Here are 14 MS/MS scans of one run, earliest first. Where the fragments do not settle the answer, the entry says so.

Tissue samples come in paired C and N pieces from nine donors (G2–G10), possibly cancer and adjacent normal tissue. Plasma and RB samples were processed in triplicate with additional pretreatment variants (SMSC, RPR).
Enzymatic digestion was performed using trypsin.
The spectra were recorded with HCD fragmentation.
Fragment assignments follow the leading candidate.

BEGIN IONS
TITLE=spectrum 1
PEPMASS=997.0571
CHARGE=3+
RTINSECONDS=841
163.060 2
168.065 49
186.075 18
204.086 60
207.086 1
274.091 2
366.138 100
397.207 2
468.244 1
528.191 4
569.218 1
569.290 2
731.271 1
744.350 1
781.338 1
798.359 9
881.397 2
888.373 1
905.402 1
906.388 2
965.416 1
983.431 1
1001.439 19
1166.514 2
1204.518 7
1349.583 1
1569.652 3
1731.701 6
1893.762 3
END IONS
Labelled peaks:
397.207	y3+
468.244	y4+
569.290	y5+
168.065	HexNAc-2H2O
186.075	HexNAc-H2O
204.086	HexNAc
366.138	HexHexNAc
528.191	Hex2HexNAc
798.359	Y0+
1001.439	Y1+
1204.518	Y2+
Matches:
1. N[+2190.7932]DTASYK	fairly confident, 90%

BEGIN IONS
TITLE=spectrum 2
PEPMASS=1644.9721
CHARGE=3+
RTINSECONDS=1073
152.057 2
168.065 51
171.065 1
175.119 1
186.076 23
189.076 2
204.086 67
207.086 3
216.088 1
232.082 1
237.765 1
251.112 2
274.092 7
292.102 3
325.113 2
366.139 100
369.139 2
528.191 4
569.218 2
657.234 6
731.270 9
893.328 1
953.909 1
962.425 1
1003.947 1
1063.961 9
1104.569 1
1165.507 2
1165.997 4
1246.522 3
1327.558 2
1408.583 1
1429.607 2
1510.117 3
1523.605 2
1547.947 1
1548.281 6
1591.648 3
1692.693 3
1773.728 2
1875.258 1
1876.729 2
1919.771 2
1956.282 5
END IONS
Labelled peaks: none
Matches: no confident match

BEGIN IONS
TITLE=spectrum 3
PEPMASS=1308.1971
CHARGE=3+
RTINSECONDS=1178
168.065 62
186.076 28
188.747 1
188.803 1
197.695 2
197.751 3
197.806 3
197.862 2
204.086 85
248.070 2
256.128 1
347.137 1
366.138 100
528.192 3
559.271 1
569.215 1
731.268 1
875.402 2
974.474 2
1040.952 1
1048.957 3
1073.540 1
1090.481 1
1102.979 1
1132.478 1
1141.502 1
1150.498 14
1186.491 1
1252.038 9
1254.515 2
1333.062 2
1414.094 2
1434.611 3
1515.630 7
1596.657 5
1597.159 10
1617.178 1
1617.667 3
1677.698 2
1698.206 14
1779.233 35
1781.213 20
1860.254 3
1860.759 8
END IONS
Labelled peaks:
559.271	y5+
875.402	y7+
974.474	y8+
1073.540	y9+
248.070	b2+
347.137	b3+
168.065	HexNAc-2H2O
186.076	HexNAc-H2O
204.086	HexNAc
366.138	HexHexNAc
528.192	Hex2HexNAc
1048.957	Y0++
1150.498	Y1++
1252.038	Y2++
1333.062	Y3++
1414.094	Y4++
Matches:
1. SC[+57.0215]VC[+57.0215]TN[+1825.6610]SSQVVC[+57.0215]RPEEGK	fairly confident, 90%

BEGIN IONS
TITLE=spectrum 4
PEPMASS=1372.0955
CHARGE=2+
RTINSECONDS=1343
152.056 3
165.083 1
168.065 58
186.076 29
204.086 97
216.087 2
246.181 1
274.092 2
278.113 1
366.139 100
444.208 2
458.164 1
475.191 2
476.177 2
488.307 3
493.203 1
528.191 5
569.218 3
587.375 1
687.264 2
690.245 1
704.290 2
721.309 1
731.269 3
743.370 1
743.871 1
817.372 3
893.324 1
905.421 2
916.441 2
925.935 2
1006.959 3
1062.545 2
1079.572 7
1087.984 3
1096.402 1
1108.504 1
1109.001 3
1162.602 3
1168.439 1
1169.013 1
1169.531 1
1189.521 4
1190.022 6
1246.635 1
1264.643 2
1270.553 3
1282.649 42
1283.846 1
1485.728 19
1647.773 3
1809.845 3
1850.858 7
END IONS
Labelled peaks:
246.181	y2+
488.307	y4+
587.375	y5+
278.113	b2+
493.203	b4+
721.309	b6+
475.191	b4-H2O+
476.177	b4-NH3+
704.290	b6-NH3+
817.372	b7-NH3+
916.441	b8-NH3+
168.065	HexNAc-2H2O
186.076	HexNAc-H2O
204.086	HexNAc
366.139	HexHexNAc
528.191	Hex2HexNAc
743.370	Y2++
905.421	Y4++
1079.572	Y0+
1282.649	Y1+
1485.728	Y2+
1647.773	Y3+
1809.845	Y4+
444.208	internal-NTVE
743.871	Y2++ iso1
Matches:
1. YN[+1663.6082]NTVEIVK	fairly confident, 90%

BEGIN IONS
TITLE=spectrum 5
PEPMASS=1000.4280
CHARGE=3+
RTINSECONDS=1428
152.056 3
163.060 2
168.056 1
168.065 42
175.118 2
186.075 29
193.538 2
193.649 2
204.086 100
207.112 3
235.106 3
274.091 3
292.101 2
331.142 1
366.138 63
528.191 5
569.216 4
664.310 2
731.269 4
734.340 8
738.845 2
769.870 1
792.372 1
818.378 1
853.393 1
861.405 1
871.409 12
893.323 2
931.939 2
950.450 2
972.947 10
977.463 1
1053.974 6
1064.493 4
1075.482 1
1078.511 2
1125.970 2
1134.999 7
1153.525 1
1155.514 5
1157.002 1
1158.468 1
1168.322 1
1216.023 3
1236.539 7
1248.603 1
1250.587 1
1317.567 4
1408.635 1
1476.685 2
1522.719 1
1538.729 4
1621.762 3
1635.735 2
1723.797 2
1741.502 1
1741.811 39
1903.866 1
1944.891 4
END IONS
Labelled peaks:
175.118	y1+
734.340	y13++
235.106	b2+
664.310	b6+
792.372	b7+
1250.587	b12+
1075.482	b10-NH3+
207.112	a2+
168.065	HexNAc-2H2O
186.075	HexNAc-H2O
204.086	HexNAc
366.138	HexHexNAc
528.191	Hex2HexNAc
769.870	Y0++
871.409	Y1++
972.947	Y2++
1053.974	Y3++
1134.999	Y4++
1216.023	Y5++
1538.729	Y0+
1741.811	Y1+
1944.891	Y2+
331.142	internal-C[+57.0215]GI
Matches:
1. AYVC[+57.0215]GIQNSVSANR plus an N-glycan near 1461 Da; its composition is open	fairly confident, 90%

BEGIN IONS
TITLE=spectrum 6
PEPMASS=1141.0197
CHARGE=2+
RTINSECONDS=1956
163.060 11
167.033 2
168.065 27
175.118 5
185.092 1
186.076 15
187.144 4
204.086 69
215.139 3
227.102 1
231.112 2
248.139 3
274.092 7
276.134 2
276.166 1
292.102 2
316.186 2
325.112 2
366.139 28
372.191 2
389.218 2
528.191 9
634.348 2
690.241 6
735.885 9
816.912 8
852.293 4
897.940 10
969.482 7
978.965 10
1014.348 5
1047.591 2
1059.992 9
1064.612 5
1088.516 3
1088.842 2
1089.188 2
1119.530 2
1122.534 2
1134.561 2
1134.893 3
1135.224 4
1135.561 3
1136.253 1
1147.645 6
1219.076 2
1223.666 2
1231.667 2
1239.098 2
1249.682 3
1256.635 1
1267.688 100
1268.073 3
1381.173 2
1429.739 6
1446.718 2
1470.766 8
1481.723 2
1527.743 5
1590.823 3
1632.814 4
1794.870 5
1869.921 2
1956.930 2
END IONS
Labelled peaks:
175.118	y1+
276.166	y2+
215.139	b2+
316.186	b3+
187.144	a2+
168.065	HexNAc-2H2O
186.076	HexNAc-H2O
204.086	HexNAc
366.139	HexHexNAc
528.191	Hex2HexNAc
634.348	Y1++
735.885	Y2++
816.912	Y3++
897.940	Y4++
978.965	Y5++
1064.612	Y0+
1267.688	Y1+
1470.766	Y2+
1632.814	Y3+
1794.870	Y4+
1956.930	Y5+
Matches:
1. TLTLFNVTR, glycosylated (about 1216 Da of glycan, composition uncertain)	fairly confident, 90%

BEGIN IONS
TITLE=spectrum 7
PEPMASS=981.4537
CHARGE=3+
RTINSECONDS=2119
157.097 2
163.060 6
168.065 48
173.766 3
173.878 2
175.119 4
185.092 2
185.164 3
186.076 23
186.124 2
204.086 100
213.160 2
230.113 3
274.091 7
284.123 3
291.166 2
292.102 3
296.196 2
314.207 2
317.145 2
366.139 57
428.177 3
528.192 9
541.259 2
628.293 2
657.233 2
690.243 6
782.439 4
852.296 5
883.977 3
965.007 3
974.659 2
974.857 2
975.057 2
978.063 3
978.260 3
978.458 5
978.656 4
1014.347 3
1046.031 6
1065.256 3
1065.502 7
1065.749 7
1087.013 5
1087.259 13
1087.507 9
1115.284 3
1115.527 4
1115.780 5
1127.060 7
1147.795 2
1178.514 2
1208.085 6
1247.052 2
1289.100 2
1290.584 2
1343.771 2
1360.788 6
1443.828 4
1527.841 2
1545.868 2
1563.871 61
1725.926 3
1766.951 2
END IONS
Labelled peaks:
175.119	y1+
213.160	b2+
314.207	b3+
186.124	y3-H2O++
296.196	b3-H2O+
185.164	a2+
168.065	HexNAc-2H2O
186.076	HexNAc-H2O
204.086	HexNAc
366.139	HexHexNAc
528.192	Hex2HexNAc
782.439	Y1++
883.977	Y2++
965.007	Y3++
1046.031	Y4++
1127.060	Y5++
1360.788	Y0+
1563.871	Y1+
1766.951	Y2+
Matches:
1. VITVQVANFTLR plus an N-glycan near 1582 Da; its composition is open	fairly confident, 90%

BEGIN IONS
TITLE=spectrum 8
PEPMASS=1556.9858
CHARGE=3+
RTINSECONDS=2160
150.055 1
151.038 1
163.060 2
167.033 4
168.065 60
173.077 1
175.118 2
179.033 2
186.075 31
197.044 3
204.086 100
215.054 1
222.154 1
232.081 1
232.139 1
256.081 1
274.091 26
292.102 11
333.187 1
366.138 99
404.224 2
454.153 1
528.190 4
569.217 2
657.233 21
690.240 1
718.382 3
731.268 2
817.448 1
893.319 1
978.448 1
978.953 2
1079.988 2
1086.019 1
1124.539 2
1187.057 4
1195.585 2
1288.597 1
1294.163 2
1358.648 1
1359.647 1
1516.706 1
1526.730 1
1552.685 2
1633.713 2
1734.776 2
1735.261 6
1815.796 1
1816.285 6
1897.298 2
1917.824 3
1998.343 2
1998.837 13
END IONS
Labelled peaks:
175.118	y1+
232.139	y2+
333.187	y3+
404.224	y4+
718.382	y7+
817.448	y8+
1124.539	y10+
1195.585	y11+
1358.648	y12+
1516.706	y14+
978.448	y18++
168.065	HexNAc-2H2O
186.075	HexNAc-H2O
204.086	HexNAc
366.138	HexHexNAc
528.190	Hex2HexNAc
1187.057	Y1++
1288.597	Y2++
978.953	y18++ iso1
1359.647	y12+ iso1
Matches:
1. ITPNNNGTYAC[+57.0215]FVSNLATGR with an N-glycan of about 2499 Da, composition not settled	fairly confident, 90%

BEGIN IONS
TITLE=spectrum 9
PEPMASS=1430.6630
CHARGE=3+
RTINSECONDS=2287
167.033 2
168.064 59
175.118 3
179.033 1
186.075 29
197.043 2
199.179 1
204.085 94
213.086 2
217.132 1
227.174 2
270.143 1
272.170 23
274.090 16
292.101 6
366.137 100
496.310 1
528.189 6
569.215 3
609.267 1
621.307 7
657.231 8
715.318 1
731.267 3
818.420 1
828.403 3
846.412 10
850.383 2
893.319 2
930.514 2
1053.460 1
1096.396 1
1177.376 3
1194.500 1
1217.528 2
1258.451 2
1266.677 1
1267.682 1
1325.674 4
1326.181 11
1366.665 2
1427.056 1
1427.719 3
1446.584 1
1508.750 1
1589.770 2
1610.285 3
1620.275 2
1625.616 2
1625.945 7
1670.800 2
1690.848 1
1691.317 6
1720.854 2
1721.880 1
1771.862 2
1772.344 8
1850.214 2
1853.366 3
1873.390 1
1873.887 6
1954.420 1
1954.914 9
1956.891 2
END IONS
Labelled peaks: none
Matches: unidentified

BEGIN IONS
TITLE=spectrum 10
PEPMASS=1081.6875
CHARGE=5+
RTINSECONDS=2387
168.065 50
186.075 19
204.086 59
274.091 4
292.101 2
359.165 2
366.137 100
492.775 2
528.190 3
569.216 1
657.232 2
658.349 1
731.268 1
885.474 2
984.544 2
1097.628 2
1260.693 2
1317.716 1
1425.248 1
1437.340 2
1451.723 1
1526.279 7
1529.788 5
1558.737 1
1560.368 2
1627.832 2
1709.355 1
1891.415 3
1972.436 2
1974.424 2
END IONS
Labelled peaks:
359.165	b3+
658.349	b6+
885.474	b8+
984.544	b9+
492.775	b9++
1097.628	b10+
1260.693	b11+
1317.716	b12+
1529.788	b14+
168.065	HexNAc-2H2O
186.075	HexNAc-H2O
204.086	HexNAc
366.137	HexHexNAc
528.190	Hex2HexNAc
1526.279	Y1++
1627.832	Y2++
Matches:
1. RSDSVILNVLYGPDAPTISPLNTSYR, glycosylated (about 2556 Da of glycan, composition uncertain)	fairly confident, 90%

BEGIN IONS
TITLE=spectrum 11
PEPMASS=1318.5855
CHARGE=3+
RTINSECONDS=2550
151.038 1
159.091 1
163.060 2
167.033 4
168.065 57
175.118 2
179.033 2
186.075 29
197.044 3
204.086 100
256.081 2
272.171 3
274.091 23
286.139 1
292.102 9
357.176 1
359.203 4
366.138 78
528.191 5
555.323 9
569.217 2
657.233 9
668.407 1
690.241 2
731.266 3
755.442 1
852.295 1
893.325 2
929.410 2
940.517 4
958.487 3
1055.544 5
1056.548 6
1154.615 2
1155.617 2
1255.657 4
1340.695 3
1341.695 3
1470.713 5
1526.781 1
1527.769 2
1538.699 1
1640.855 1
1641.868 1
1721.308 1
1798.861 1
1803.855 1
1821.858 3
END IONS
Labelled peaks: none
Matches: unknown

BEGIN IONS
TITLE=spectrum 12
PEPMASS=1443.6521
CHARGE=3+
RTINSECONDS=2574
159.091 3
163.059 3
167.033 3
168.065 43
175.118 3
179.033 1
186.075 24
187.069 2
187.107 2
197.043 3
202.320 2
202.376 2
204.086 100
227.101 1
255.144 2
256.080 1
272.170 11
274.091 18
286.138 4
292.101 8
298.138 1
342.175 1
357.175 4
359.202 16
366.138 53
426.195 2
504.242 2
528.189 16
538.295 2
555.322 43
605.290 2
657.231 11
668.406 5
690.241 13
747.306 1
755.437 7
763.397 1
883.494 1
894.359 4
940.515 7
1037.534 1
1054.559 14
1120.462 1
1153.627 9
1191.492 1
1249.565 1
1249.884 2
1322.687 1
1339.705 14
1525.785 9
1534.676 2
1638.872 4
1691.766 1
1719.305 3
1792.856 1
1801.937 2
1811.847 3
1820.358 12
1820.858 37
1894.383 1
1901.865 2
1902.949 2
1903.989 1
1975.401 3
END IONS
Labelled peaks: none
Matches: unidentified

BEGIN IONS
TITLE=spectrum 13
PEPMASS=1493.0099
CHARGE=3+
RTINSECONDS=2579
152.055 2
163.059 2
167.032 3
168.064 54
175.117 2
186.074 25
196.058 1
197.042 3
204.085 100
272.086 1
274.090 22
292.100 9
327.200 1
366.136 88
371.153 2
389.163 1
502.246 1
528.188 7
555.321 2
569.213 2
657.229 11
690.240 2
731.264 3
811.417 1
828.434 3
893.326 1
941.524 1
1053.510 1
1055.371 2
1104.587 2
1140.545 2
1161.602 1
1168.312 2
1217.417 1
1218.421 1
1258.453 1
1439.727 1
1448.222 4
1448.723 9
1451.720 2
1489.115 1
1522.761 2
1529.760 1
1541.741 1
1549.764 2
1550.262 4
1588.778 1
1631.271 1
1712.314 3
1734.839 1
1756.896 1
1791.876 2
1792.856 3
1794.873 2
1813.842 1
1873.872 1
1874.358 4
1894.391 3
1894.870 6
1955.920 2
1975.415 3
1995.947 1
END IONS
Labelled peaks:
175.117	y1+
1588.778	y15+
389.163	b4+
502.246	b5+
828.434	b8+
941.524	b9+
1104.587	b10+
1161.602	b11+
272.086	b3-H2O+
371.153	b4-H2O+
811.417	b8-NH3+
168.064	HexNAc-2H2O
186.074	HexNAc-H2O
204.085	HexNAc
366.136	HexHexNAc
528.188	Hex2HexNAc
1448.222	Y1++
1549.764	Y2++
1792.856	Y5++
327.200	internal-LNV
1448.723	Y1++ iso1
1550.262	Y2++ iso1
Matches:
1. SDSVILNVLYGPDAPTISPLNTSYR, glycosylated (about 1785 Da of glycan, composition uncertain)	fairly confident, 90%

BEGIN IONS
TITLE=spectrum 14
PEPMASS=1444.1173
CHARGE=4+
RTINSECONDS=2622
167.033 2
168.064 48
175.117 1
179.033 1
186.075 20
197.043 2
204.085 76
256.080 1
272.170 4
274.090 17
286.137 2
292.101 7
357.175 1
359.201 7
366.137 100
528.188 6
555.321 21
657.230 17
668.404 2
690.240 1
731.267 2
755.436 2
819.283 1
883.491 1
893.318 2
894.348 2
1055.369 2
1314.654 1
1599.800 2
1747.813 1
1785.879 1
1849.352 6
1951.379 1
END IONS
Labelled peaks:
175.117	y1+
272.170	y2+
359.201	y3+
555.321	y5+
668.404	y6+
755.436	y7+
883.491	y8+
286.137	b3+
357.175	b4+
168.064	HexNAc-2H2O
186.075	HexNAc-H2O
204.085	HexNAc
274.090	NeuAc-H2O
292.101	NeuAc
366.137	HexHexNAc
528.188	Hex2HexNAc
657.230	HexHexNAcNeuAc
1747.813	Y0++
1849.352	Y1++
Matches:
1. DAVAFTC[+57.0215]EPETQDATYLWWVNN[+2278.8092]QSLPVSPR	fairly confident, 90%